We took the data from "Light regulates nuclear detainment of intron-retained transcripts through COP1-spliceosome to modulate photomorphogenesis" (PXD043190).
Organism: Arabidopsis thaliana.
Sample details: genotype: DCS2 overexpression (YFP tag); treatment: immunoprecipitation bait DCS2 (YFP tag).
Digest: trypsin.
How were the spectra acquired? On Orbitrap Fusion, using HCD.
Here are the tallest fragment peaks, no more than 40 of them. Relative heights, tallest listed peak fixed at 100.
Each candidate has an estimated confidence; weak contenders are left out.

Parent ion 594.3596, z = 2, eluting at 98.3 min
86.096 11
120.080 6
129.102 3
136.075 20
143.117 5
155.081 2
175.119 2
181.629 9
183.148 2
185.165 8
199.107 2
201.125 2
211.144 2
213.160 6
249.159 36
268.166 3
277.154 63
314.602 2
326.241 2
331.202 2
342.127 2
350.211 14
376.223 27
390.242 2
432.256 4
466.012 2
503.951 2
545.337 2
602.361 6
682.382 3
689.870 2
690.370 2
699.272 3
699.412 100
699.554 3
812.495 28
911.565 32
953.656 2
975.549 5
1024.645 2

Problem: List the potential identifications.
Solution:
* YLVLPGLISGR, 99%

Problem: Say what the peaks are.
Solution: 86.096 -> L/I immonium, 136.075 -> Y immonium, 155.081 -> internal PG, 175.119 -> y1, 183.148 -> internal LP-CO, 185.165 -> internal LV-CO, 201.125 -> internal IS, 211.144 -> internal LP, 213.160 -> internal LV, 249.159 -> a2, 268.166 -> internal LPG, 277.154 -> b2, 326.241 -> internal LVL, 350.211 -> y7^2+, 376.223 -> b3, 432.256 -> y4, 545.337 -> y5, 602.361 -> y6, 682.382 -> y7-NH3, 699.412 -> y7, 812.495 -> y8, 911.565 -> y9, 1024.645 -> y10

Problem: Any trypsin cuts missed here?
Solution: Missed cleavages: none.

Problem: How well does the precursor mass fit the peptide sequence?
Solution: The m/z calculates to 594.3610, so the error is -2.3 ppm.

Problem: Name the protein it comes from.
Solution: Selenium-binding protein 2 (SBP2, Q93WN0), residues 107 to 117 (other genes whose proteins hold it: 2).